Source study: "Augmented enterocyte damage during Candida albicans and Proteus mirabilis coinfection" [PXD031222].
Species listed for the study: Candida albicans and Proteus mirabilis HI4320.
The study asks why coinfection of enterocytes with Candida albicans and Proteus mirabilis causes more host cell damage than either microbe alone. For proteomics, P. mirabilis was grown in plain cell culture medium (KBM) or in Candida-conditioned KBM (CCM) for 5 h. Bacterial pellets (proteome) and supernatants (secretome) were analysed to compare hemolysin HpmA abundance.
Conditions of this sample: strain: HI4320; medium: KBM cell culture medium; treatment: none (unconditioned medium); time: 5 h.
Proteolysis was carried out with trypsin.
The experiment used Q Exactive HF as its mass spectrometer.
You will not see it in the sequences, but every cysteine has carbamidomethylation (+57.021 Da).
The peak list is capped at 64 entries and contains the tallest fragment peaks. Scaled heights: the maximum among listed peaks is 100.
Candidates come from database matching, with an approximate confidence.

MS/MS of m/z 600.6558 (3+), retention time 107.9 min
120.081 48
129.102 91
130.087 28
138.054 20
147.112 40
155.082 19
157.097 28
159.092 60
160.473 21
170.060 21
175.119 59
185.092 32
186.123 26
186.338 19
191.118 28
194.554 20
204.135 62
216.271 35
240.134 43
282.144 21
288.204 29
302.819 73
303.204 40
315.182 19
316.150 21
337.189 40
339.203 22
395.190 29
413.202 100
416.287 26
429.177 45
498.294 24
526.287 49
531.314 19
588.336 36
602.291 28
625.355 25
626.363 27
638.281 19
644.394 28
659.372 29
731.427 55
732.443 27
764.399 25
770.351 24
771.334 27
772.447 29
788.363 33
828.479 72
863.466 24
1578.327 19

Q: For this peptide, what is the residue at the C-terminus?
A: That is lysine (K).

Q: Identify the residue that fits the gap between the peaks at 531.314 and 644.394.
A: Between the peaks lies a gap of 113.080, matching leucine or isoleucine (L/I), for which the residue mass is 113.084.

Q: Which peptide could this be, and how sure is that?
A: WKEGDATLAPSLDLVGK - 0.99

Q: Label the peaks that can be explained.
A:
129.102: y1-H2O
130.087: y1-NH3
147.112: y1
159.092: W immonium
186.123: y2-H2O
204.135: y2
303.204: y3
315.182: b2
316.150: SLD internal
413.202: PSLD internal
416.287: y4
498.294: y10-NH3 2+
526.287: PSLDL internal
531.314: y5
625.355: PSLDLV internal
644.394: y6
731.427: y7
770.351: b7-H2O
771.334: b7-NH3
788.363: b7
828.479: y8

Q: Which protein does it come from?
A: Alkyl hydroperoxide reductase C (ahpC, B4ETU3, Proteus mirabilis), residues 170 to 186.

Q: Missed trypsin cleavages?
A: 1, located after K2.